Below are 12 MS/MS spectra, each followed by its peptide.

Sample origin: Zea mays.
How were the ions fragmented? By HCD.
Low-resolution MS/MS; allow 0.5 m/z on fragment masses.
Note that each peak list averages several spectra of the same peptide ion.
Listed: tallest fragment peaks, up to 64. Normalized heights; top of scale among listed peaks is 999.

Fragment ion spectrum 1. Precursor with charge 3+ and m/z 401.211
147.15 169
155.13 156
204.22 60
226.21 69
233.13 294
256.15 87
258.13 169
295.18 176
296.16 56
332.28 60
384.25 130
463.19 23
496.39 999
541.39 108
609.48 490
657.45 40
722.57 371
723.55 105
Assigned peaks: 496.39 y4 | 609.48 y5 +I | 204.22 y5^3+ | 722.57 y6 +L | 295.18 y2-NH3 | 463.19 b4-NH3 | 723.55 y6 isotope
Peptide candidates:
#1 SC[+57.0215]TMLIIAHR (0.90)

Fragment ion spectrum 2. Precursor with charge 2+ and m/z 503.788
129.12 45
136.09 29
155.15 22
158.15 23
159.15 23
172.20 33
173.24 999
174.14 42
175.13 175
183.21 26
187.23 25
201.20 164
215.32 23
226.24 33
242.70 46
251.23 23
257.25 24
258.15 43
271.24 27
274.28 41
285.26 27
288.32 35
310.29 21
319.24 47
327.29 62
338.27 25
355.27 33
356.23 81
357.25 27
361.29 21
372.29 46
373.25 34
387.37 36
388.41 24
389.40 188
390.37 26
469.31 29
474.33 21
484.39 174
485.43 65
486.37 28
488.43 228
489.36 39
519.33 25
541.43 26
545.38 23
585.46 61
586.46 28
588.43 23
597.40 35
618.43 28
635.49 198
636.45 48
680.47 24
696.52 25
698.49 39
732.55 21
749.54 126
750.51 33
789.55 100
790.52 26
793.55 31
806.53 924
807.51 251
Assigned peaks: 175.13 y1 +R | 288.32 y2 +I | 389.40 y3 +T | 488.43 y4 +V | 635.49 y5 +F | 749.54 y6 +N | 806.53 y7 +G | 201.20 b2 +SL | 258.15 b3 +G | 519.33 b5 +NF | 158.15 y1-NH3 | 271.24 y2-NH3 | 789.55 y7-NH3 | 183.21 b2-H2O | 355.27 b4-NH3 | 173.24 a2 | 390.37 y3 isotope | 489.36 y4 isotope | 636.45 y5 isotope | 750.51 y6 isotope | 790.52 y7-NH3 isotope | 807.51 y7 isotope
Peptide candidates:
#1 SLGNFVTIR (0.99)

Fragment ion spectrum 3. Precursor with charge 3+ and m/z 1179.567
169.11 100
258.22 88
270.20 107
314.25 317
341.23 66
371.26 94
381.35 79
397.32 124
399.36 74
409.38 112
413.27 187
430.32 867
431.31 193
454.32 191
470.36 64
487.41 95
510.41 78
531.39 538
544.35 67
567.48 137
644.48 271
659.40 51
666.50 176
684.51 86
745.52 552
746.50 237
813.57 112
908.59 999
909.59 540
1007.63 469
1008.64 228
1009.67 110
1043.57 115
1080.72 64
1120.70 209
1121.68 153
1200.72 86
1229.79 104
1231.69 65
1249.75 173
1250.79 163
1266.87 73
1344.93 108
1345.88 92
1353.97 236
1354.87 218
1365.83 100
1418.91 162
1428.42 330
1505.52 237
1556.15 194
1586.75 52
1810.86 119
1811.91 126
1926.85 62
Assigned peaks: 430.32 y4 | 531.39 y5 +T | 644.48 y6 +L | 745.52 y7 +T | 908.59 y8 +Y | 1007.63 y9 +V | 1120.70 y10 +L | 1249.75 y11 +E | 1810.86 y17 | 1353.97 y25^2+ | 1505.52 y28^2+ +GVF | 1556.15 y29^2+ +T | 314.25 b3 +VLT | 684.51 b7 | 413.27 y4-NH3 | 1231.69 y11-H2O | 1080.72 y20-H2O^2+ | 409.38 b4-H2O | 510.41 b5-H2O | 567.48 b6-H2O | 666.50 b7-H2O | 813.57 b8-H2O | 1229.79 b12-NH3 | 399.36 a4 | 431.31 y4 isotope | 746.50 y7 isotope | 909.59 y8 isotope | 1008.64 y9 isotope | 1121.68 y10 isotope | 1250.79 y11 isotope | 1811.91 y17 isotope
Peptide candidates:
#1 VLTLTGVFGTQELHDDGGGC[+57.0215]DDELVYTLTPASR (0.90)

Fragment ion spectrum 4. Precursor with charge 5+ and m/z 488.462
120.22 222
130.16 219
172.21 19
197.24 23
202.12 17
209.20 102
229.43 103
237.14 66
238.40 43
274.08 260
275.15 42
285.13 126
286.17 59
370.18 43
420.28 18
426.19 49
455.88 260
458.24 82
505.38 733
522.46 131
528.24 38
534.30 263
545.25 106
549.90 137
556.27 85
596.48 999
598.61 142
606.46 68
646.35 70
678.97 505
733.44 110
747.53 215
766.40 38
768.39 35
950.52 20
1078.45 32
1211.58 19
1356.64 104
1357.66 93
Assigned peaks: 646.35 y6 | 733.44 y7 +S | 426.19 b4 | 505.38 b9^2+ | 1356.64 b12 +SLF | 678.97 b12^2+ | 747.53 b13^2+ +H | 598.61 b16^3+ +VIS | 130.16 y1-NH3 | 458.24 y4-H2O | 606.46 y11-H2O^2+ | 237.14 b2-NH3 | 556.27 b5-NH3 | 1078.45 b10-H2O | 596.48 b11-H2O^2+ | 545.25 a5 | 120.22 immonium F | 1357.66 b12 isotope
Peptide candidates:
#1 RPDGFHDLASLFHVISLGDTIK (0.90)

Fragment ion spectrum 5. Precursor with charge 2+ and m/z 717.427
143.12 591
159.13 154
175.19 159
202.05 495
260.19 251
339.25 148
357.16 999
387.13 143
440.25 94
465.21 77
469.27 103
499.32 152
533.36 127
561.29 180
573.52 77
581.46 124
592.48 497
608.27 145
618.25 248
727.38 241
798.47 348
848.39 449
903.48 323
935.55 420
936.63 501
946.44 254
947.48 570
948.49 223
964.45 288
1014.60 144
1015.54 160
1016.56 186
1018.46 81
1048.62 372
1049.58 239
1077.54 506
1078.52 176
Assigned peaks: 260.19 y2 +IK | 357.16 y3 +P | 727.38 y7 | 798.47 y8 +A | 935.55 y9 +H | 1048.62 y10 +L | 581.46 y11^2+ +I | 202.05 b2 +SN | 499.32 b5 +AIL | 964.45 b10 | 1077.54 b11 +L | 339.25 y3-H2O | 618.25 b6-H2O | 848.39 b9-NH3 | 946.44 b10-H2O | 947.48 b10-NH3 | 608.27 a6 | 948.49 b10-NH3 isotope | 1049.58 y10 isotope | 1078.52 b11 isotope
Peptide candidates:
#1 SNAILHAGTVLPIK (0.99)

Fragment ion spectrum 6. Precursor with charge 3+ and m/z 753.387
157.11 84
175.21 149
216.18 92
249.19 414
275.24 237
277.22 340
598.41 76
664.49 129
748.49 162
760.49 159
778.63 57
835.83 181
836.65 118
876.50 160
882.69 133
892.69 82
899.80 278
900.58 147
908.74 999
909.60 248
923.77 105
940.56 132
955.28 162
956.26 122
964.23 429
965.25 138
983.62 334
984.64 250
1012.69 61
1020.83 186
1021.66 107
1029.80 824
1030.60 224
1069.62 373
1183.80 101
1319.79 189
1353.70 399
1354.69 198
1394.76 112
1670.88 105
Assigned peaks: 275.24 y2 +QK | 664.49 y5 +LYL | 940.56 y7 +EF | 1069.62 y8 +E | 1319.79 y10 +HI | 908.74 y16^2+ | 1029.80 y18^2+ +LE | 964.23 y17-H2O^2+ | 1020.83 y18-H2O^2+ | 983.62 b18-H2O^2+
Peptide candidates:
#1 SILEGTGGSHHIEEFLYLQK (0.90)

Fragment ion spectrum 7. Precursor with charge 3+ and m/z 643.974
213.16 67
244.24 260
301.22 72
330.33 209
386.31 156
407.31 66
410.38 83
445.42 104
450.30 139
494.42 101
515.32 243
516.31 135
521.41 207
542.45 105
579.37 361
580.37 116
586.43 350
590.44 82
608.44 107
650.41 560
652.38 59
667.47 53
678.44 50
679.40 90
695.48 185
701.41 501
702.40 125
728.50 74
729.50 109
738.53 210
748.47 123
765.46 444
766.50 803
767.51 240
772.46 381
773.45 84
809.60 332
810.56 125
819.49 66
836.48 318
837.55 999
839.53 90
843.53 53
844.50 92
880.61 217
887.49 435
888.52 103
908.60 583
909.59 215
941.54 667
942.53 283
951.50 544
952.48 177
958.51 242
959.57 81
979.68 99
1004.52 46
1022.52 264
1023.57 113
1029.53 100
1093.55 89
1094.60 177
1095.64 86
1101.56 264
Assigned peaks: 450.30 y3 +M[+15.9949]QR | 579.37 y4 +E | 650.41 y5 +A | 765.46 y6 +D | 836.48 y7 +A | 951.50 y8 +D | 1022.52 y9 +A | 1093.55 y10 +A | 887.49 y18^2+ | 521.41 b5 | 608.44 b6 +S | 695.48 b7 +S | 766.50 b8 +A | 837.55 b9 +A | 908.60 b10 +A | 979.68 b11 +A | 1094.60 b12 +D | 1004.52 y9-H2O | 590.44 b6-H2O | 678.44 b7-NH3 | 410.38 b9-H2O^2+ | 738.53 a8 | 748.47 b8-H2O or y6-NH3 | 580.37 y4 isotope | 767.51 b8 isotope | 909.59 b10 isotope | 952.48 y8 isotope | 1023.57 y9 isotope | 1095.64 b12 isotope
Peptide candidates:
#1 RPPAVSSAAAADADAEM[+15.9949]QR (0.99)

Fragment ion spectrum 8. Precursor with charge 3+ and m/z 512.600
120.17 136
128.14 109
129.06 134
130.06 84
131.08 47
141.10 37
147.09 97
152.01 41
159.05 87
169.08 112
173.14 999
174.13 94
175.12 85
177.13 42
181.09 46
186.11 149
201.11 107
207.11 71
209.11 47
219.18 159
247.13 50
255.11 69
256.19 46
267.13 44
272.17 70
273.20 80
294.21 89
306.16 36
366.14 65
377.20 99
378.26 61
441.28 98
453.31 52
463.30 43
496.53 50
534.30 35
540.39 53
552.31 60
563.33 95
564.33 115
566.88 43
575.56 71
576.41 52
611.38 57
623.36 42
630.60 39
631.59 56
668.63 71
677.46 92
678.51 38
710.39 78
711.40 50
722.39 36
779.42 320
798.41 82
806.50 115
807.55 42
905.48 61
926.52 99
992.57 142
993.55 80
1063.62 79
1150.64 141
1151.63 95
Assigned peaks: 147.09 y1 +K | 294.21 y2 +F | 441.28 y3 +F | 540.39 y4 +V | 677.46 y5 +H | 806.50 y6 +E | 905.48 y7 +V | 453.31 y7^2+ | 992.57 y8 +S | 1063.62 y9 +A | 1150.64 y10 +S | 201.11 b2 +SI | 129.06 y1-H2O | 566.88 y10-H2O^2+ | 173.14 a2 | 120.17 immonium F | 678.51 y5 isotope | 807.55 y6 isotope | 993.55 y8 isotope | 1151.63 y10 isotope
Peptide candidates:
#1 SIGQSASVEHVFFK (0.99)

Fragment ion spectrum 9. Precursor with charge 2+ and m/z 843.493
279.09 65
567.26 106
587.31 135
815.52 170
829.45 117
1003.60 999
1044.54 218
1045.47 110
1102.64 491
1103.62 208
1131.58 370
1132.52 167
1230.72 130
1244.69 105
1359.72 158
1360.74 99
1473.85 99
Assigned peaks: 815.52 y7 | 1003.60 y9 +ST | 1102.64 y10 +V | 1230.72 y11 +Q | 1473.85 y13 +EN | 567.26 b5-NH3 | 1103.62 y10 isotope
Peptide candidates:
#1 VLENQVSTISITLLR (0.90)

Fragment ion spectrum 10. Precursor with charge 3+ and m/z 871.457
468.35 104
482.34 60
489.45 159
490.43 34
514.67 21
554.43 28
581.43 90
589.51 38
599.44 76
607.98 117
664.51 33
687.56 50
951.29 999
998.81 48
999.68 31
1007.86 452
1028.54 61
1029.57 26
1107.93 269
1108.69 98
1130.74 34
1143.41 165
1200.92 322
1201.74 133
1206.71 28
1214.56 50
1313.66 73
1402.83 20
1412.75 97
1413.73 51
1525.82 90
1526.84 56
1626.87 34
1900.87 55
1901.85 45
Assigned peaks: 489.45 y4 | 687.56 y6 +VV | 1130.74 y10 | 1900.87 y17 | 951.29 y17^2+ | 1007.86 y18^2+ +I | 1107.93 y20^2+ +SI | 1143.41 y21^2+ +A | 1200.92 y22^2+ +D | 599.44 b6 | 998.81 y18-H2O^2+ | 581.43 b6-H2O | 468.35 b5-H2O or y12^3+ | 490.43 y4 isotope | 1901.85 y17 isotope
Peptide candidates:
#1 VLDASIIPSAEDRDEGAWVVLTQK (0.90)

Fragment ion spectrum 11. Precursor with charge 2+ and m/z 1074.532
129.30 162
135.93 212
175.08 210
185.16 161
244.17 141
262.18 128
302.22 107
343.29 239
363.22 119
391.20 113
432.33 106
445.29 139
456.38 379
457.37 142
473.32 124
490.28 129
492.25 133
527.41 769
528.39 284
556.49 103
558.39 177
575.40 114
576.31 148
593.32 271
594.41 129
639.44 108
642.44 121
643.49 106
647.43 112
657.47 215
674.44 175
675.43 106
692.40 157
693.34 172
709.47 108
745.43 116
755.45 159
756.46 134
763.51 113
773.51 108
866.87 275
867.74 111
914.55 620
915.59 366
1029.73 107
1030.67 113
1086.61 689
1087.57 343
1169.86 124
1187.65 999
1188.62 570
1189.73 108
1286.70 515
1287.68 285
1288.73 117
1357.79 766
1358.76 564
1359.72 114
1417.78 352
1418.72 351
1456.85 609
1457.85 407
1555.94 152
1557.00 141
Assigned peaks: 456.38 y4 | 527.41 y5 +A | 642.44 y6 +D | 756.46 y7 +N | 914.55 y9 +GT | 1086.61 y11 +GD | 1187.65 y12 +T | 1286.70 y13 +V | 1357.79 y14 +A | 1456.85 y15 +V | 1555.94 y16 +V | 593.32 b5 | 692.40 b6 +V | 185.16 b2-H2O | 575.40 b5-H2O | 576.31 b5-NH3 | 674.44 b6-H2O | 773.51 b7-H2O | 763.51 a7 | 175.08 y1 or a2 | 457.37 y4 isotope | 528.39 y5 isotope | 594.41 b5 isotope | 915.59 y9 isotope | 1087.57 y11 isotope | 1188.62 y12 isotope | 1287.68 y13 isotope | 1358.76 y14 isotope | 1457.85 y15 isotope | 1557.00 y16 isotope
Peptide candidates:
#1 TTFNEVVAVTGDGTNDAPALR (0.99)

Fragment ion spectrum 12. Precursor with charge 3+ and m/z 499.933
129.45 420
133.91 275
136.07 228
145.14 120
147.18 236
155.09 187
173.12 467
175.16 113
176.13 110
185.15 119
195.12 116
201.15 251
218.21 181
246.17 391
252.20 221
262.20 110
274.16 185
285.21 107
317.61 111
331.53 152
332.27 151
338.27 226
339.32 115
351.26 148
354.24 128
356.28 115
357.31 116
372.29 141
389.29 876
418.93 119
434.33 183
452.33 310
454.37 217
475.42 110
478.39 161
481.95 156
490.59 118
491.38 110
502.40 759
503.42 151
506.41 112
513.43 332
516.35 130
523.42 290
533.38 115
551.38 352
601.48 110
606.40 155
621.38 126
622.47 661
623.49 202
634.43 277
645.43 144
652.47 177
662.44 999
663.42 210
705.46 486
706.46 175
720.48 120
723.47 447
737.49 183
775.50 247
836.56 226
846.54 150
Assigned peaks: 147.18 y1 +K | 218.21 y2 +A | 332.27 y3 +N | 389.29 y4 +G | 502.40 y5 +I | 662.44 y6 +C[+57.0215] | 775.50 y7 +L | 846.54 y8 +A | 201.15 b2 +TV | 338.27 b3 +H | 452.33 b4 +N | 551.38 b5 +V | 652.47 b6 +T | 723.47 b7 +A | 836.56 b8 +L | 418.93 b8^2+ | 372.29 y4-NH3 | 645.43 y6-NH3 | 434.33 b4-H2O | 533.38 b5-H2O | 634.43 b6-H2O | 705.46 b7-H2O | 173.12 a2 | 523.42 a5 | 503.42 y5 isotope | 663.42 y6 isotope | 706.46 b7-H2O isotope
Peptide candidates:
#1 TVHNVTALC[+57.0215]IGNAK (0.99)